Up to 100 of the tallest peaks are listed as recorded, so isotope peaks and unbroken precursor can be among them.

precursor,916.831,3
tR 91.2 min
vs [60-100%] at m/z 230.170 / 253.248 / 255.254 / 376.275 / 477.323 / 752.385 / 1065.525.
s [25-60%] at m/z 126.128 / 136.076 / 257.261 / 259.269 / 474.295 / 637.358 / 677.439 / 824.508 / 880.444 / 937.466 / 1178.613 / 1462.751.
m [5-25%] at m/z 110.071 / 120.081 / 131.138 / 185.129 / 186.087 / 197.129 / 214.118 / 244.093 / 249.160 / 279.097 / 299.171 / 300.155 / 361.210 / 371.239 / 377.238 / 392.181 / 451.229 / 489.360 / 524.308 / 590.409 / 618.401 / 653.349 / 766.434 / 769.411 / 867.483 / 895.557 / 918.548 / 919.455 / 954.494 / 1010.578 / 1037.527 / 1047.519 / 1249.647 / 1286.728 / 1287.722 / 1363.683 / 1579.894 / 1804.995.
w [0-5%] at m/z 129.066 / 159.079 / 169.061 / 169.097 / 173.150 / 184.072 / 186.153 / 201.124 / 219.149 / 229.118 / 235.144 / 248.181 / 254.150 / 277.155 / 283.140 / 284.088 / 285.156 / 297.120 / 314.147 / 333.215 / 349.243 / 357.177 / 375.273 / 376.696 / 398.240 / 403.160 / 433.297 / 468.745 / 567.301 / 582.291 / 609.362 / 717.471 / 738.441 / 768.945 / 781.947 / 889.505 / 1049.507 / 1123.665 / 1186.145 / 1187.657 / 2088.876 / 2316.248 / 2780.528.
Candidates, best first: {"[TMT6plex]-MLYDQGQLANVYLDAFSITK[TMT6plex]": "high"}
Mods: a TMT 6/10/11-plex tag on the N-terminus and a TMT 6/10/11-plex tag on K20
Molecular formula: C120[13C]8H200N26[15N]2O36S
Calculated monoisotopic mass: 2747.4610 Da
Matched intensity: 66%
Backbone bonds with an ion: 18 of 19
From protein: Spermatogenesis-associated protein 20-like TRX domain-containing protein (KIW84_031038, A0A9D4XUR5)
Protein positions: 326-345
Taxon: Pisum sativum
Order not shown by the fragments: D14-A15
Interpreted peaks:
120.081  immonium F
126.128  reporter
131.138  reporter
136.076  immonium Y
185.129  internal LA
186.087  internal QG
201.124  internal SI
214.118  internal NV
229.118  internal LD
230.170  tag ion
244.093  internal DQ
249.160  internal LY-CO
277.155  internal LY
279.097  internal YD
285.156  internal ANV
299.171  internal GQL
300.155  internal LDA
314.147  internal QGQ
333.215  a1
361.210  b1
376.275  y1
392.181  internal LYD
398.240  internal LANV
474.295  b2
477.323  y2
590.409  y3
609.362  a3
637.358  b3
677.439  y4
752.385  b4
824.508  y5
880.444  b5
919.455  b6-H2O
937.466  b6
1010.578  y7
1037.527  a7
1047.519  b7-H2O
1065.525  b7
1123.665  y8
1178.613  b8
1249.647  b9
1286.728  y9
1287.722  y9 iso1
1363.683  b10
1462.751  b11

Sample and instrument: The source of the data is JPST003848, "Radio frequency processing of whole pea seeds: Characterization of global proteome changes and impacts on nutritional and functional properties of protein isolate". Sample from Lathyrus oleraceus subsp. oleraceus. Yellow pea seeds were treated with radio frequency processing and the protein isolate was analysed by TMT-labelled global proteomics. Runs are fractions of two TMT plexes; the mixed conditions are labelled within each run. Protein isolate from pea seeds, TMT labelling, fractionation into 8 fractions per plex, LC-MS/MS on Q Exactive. Recorded for this sample: material: seed protein isolate. Digest: trypsin. The data come from Q Exactive.